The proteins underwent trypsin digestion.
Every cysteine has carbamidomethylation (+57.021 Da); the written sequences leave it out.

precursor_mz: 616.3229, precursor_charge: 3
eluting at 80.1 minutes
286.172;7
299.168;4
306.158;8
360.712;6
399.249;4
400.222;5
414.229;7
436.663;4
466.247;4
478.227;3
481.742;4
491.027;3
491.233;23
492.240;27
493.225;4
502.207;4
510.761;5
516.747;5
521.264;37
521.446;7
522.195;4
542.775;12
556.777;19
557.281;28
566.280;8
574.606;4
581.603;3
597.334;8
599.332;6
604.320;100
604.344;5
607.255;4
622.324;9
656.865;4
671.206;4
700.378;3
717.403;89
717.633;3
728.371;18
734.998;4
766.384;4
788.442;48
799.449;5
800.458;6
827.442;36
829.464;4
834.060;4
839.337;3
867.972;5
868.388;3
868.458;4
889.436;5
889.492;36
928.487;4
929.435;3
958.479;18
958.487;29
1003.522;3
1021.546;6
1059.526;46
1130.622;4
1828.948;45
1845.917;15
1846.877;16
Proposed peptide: ITRPEMVMTALINAMR (0.99)
Elemental formula: C78H139N23O22S3
Theoretical neutral mass: 1845.9627 Da
Mass error: -8.6 ppm
Explained intensity: 66%
Neutral mass: 1845.947 Da
Order not shown by the fragments: I1-E5, N13-A14, M15-R16
Assignments: 604.320 = y5, 717.403 = y6, 788.442 = y7, 1059.526 = b9, 521.264 = b9-H2O++, 827.442 = b7, 889.492 = y8, 958.487 = b8, 557.281 = b10-NH3++, 491.233 = y4, 556.777 = b10-H2O++, 728.371 = b6, 622.324 = b11++, 306.158 = y2, 597.334 = b5, 414.229 = b7++, 286.172 = TAL internal, 799.449 = a7, 510.761 = y9++, 299.168 = b5++, 700.378 = y6-NH3, 1003.522 = y9-NH3